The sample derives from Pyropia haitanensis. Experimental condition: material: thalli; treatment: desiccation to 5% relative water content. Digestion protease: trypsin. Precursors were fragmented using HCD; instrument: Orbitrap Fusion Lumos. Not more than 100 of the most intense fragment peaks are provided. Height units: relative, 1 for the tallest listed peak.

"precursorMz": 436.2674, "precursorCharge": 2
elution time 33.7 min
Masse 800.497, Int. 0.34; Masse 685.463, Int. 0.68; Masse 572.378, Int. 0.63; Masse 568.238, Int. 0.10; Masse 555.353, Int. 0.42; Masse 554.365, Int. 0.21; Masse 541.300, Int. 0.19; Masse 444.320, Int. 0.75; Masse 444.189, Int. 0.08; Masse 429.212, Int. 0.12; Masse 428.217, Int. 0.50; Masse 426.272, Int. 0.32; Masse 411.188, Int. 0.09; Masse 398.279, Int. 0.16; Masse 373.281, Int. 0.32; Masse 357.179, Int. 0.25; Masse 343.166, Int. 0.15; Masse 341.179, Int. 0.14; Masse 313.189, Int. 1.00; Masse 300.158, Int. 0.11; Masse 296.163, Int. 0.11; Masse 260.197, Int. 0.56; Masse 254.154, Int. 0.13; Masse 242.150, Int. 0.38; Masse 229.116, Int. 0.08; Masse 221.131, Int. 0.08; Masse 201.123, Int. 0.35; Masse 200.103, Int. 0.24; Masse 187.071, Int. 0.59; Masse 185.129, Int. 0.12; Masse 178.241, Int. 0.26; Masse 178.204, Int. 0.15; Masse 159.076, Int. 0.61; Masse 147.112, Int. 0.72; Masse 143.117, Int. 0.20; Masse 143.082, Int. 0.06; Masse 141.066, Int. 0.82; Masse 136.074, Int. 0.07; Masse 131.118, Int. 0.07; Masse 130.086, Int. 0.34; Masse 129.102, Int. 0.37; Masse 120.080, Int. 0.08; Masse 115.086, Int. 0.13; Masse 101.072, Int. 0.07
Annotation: 101.072 = Q immonium | 129.102 = y1-H2O | 130.086 = y1-NH3 | 147.112 = y1 | 159.076 = a2 | 185.129 = AL internal | 187.071 = b2 | 200.103 = QA internal | 242.150 = LQ internal | 260.197 = y2 | 300.158 = b3 | 313.189 = LQA internal | 357.179 = DLQ internal | 373.281 = y3 | 411.188 = b4-NH3 | 426.272 = LQAL internal | 428.217 = b4 | 444.320 = y4 | 555.353 = y5-NH3 | 572.378 = y5 | 685.463 = y6 | 800.497 = y7
Proposed peptides:
1. ADLQALIK | 99%
Modified residues: none
Molecular formula: C39H70N10O12
Error: +3.2 ppm
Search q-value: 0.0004
Observed mass: 870.520 Da
Order not fixed by the main ion series: none